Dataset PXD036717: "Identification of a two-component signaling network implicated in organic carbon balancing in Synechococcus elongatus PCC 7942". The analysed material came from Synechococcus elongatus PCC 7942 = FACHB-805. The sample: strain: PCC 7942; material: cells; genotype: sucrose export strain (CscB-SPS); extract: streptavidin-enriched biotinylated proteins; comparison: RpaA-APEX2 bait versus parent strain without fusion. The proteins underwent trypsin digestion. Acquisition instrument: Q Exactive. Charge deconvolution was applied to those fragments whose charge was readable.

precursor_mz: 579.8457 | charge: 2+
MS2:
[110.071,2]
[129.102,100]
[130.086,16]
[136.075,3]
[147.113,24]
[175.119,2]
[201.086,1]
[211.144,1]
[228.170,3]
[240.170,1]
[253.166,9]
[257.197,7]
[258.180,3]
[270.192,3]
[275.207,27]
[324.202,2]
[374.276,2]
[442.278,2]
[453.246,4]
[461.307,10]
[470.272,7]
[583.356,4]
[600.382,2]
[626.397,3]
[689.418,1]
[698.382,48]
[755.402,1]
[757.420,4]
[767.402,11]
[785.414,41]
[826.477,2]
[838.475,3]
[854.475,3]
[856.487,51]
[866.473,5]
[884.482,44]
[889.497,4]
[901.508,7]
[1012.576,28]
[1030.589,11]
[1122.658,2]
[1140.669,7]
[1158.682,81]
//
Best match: LRAEIDSVKK - near certain
Chemical formula: C50H91N15O16; Theoretical neutral mass: 1157.6768 Da; Intensity explained: 91%; Bonds covered: 7 of 9; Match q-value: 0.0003; Order not fixed by the main ion series: L1-R2, A3-E4
Annotation:
* 129.102 = y1-H2O
* 130.086 = y1-NH3
* 147.113 = y1
* 201.086 = int. AE
* 228.170 = int. VK
* 253.166 = b2-NH3
* 257.197 = y2-H2O
* 258.180 = y2-NH3
* 270.192 = b2
* 275.207 = y2
* 324.202 = b3-NH3
* 374.276 = y3
* 442.278 = a4
* 453.246 = b4-NH3
* 461.307 = y4
* 470.272 = b4
* 583.356 = b5
* 689.418 = y6
* 698.382 = b6
* 757.420 = a7
* 767.402 = b7-H2O
* 785.414 = b7
* 856.487 = a8
* 866.473 = b8-H2O
* 884.482 = b8
* 889.497 = y8
* 1012.576 = b9
* 1158.682 = parent